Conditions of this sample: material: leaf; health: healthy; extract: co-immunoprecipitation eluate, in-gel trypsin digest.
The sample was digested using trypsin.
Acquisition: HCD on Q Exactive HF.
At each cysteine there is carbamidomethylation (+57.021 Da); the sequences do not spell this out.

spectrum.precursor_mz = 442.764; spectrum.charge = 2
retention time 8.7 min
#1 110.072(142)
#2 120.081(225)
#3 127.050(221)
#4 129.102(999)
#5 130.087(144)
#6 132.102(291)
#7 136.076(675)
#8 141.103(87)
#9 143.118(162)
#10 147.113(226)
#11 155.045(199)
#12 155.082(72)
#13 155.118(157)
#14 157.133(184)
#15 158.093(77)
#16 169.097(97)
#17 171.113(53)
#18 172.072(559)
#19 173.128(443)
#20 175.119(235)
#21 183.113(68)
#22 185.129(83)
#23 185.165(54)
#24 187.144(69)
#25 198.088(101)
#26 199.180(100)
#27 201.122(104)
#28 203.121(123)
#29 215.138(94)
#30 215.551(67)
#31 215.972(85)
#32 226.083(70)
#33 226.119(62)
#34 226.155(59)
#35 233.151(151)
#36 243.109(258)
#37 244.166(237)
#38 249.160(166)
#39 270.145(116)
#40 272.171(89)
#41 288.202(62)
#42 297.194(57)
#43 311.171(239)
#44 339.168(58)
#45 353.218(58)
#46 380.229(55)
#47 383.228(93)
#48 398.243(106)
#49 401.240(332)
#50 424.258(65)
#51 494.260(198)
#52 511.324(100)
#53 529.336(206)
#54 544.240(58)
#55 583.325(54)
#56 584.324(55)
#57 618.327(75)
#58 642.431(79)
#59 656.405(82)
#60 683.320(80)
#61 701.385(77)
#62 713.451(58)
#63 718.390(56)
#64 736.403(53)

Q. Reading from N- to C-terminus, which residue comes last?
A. Leucine or isoleucine (L/I).

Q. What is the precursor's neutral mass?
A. Taking the proton mass 1.00728 off the m/z and then multiplying by 2 gives 883.513 Da.

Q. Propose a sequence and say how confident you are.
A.
#1 GNALKPATL | 99%

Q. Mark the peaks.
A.
  132.10 y1
  233.15 y2
  401.24 y4
  529.34 y5
  713.45 y7
  172.07 b2
  243.11 b3
  215.14 y2-H2O
  383.23 y4-H2O
  511.32 y5-H2O
  155.05 b2-NH3
  226.08 b3-NH3
  339.17 b4-NH3
  736.40 b8-NH3
  270.15 int. PAT
  297.19 int. KPA
  398.24 int. KPAT

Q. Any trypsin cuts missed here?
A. No missed cleavages.

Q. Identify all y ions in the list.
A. y1, y2, y4, y5 and y7.

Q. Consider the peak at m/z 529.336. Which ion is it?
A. The ion observed at m/z 529.336 is y5. It represents the last 5 residues (KPATL), charge 1+.

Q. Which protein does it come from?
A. Uncharacterized protein (LOC100830710, I1HUS3), residues 421 to 429.